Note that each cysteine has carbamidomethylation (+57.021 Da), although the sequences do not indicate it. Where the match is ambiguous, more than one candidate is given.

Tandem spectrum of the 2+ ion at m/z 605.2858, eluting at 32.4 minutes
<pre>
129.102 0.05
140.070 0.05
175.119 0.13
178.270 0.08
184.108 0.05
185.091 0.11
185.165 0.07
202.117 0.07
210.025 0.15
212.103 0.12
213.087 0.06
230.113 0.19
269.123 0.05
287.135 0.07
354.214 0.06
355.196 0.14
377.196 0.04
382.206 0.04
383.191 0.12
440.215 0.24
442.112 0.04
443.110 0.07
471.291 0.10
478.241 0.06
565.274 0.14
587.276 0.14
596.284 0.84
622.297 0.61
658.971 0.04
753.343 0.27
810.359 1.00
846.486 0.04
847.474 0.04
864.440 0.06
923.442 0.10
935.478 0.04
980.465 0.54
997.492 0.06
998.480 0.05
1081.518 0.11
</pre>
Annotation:
y1+ +R	175.119
y3+ +MA	377.196
y4+ +T	478.241
y5+ +S	565.274
y6+ +G	622.297
y7+ +M	753.343
y8+ +G	810.359
y9+ +L	923.442
y10+ +G	980.465
y11+ +T	1081.518
b2+ +QT	230.113
b3+ +G	287.135
b2-H2O+	212.103
b2-NH3+	213.087
b3-H2O+	269.123
b4-H2O+	382.206
b4-NH3+	383.191
b5-NH3+	440.215
a2+	202.117
prec-H2O++	596.284
Candidates, best first:
1. QTGLGMGSTMAR, high
PTMs: none; Formula: C47H84N16O17S2; Error: -5.9 ppm; Matched intensity: 77%; Backbone bonds with an ion: 10 of 11; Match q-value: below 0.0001; From protein: Solute carrier family 22 member 6 (Slc22a6, Q8VC69); Measured neutral mass: 1208.557 Da; Order not shown by the fragments: M10-A11

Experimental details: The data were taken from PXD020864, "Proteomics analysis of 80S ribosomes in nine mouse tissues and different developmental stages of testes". Source organism: Mus musculus. Conditions of this sample: material: kidney; time: adult; extract: 80S ribosome (monosome) proteins. Protease for the digest: trypsin. Mass spectrometer: Orbitrap Fusion Lumos. Fragmentation method: HCD.